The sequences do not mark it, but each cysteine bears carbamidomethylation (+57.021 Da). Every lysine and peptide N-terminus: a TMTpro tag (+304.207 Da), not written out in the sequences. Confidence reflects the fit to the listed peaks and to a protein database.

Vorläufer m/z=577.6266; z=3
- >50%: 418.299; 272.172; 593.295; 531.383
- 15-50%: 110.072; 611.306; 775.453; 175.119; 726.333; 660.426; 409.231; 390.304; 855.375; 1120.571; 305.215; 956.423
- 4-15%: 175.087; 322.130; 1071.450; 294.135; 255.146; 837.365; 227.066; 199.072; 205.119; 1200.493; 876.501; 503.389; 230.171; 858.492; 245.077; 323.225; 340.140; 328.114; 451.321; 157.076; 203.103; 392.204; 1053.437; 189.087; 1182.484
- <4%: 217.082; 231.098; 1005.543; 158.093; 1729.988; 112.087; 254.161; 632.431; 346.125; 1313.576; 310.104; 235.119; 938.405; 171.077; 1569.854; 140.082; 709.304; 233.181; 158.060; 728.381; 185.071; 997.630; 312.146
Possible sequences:
#1 LIEDTEDW(+15.99)HPR: highly likely, 90%
Modifications: oxidation on W8; Theoretical neutral mass: 1729.8596 Da; Intensity explained: 90%; Cleavages seen: 10 of 10; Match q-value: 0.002; From protein: PDZ and LIM domain protein 5 isoform X1 (PDLIM5, A0A9F5IT30); Taxon: Python bivittatus; Observed mass: 1729.858 Da
Annotation: 418.299 = b1; 272.172 = y2; 593.295 = y4-H2O; 531.383 = b2; 110.072 = imm H; 611.306 = y4; 775.453 = b4; 175.119 = y1; 726.333 = y5; 660.426 = b3; 409.231 = y3; 390.304 = a1; 855.375 = y6; 1120.571 = b7; 305.215 = intact tag; 956.423 = y7; 1071.450 = y8; 255.146 = y2-NH3; 837.365 = y6-H2O; 227.066 = ED-H2O internal; 199.072 = DT-H2O internal; 205.119 = y3²⁺; 1200.493 = y9; 876.501 = b5; 503.389 = a2; 858.492 = b5-H2O; 245.077 = ED internal; 340.140 = W(+15.99)H internal; 328.114 = EDT-H2O internal; 203.103 = TE-CO internal; 392.204 = y3-NH3; 1053.437 = y8-H2O; 189.087 = DT-CO internal; 1182.484 = y9-H2O; 217.082 = DT internal; 231.098 = TE internal; 1005.543 = b6; 158.093 = y1-NH3; 112.087 = imm R-NH3; 254.161 = y2-H2O; 632.431 = a3; 346.125 = EDT internal; 1313.576 = y10; 235.119 = HP internal; 938.405 = y7-H2O; 709.304 = y5-NH3; 312.146 = W(+15.99)H-CO internal

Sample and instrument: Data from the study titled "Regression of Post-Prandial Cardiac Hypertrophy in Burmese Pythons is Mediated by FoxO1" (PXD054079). This sample is of Python bivittatus origin. Proteolysis was carried out with trypsin. For these measurements the instrument was Q Exactive HF-X. Fragments with a clear isotope pattern were recalculated as singly charged ions.